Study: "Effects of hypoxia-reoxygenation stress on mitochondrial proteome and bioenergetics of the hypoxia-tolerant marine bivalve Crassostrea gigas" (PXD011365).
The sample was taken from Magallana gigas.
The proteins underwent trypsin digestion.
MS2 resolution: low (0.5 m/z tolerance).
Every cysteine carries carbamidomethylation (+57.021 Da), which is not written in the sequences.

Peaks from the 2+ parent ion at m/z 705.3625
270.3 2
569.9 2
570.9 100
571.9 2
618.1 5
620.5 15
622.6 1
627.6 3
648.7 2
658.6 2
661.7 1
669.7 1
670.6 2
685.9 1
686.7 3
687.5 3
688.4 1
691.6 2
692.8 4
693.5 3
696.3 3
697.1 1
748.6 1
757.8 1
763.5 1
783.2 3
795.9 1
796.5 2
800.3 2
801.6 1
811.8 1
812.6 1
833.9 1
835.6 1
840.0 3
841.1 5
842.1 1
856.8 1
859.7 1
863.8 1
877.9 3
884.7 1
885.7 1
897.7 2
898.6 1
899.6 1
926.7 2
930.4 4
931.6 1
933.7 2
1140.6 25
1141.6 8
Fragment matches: 270.3 is b(3); 570.9 is y(9)^2; 620.5 is y(10)^2; 627.6 is b(6); 783.2 is y(6); 930.4 is y(7); 931.6 is y(7) 13C; 1140.6 is y(9); 1141.6 is y(9) 13C
Interpretation: GIVPLFCDDVFK
Posterior probability: 0.90
Lower-ranked matches: none
PTMs: only the fixed ones
Bonds covered: 4 of 11
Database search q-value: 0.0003
Measured neutral mass: 1408.710 Da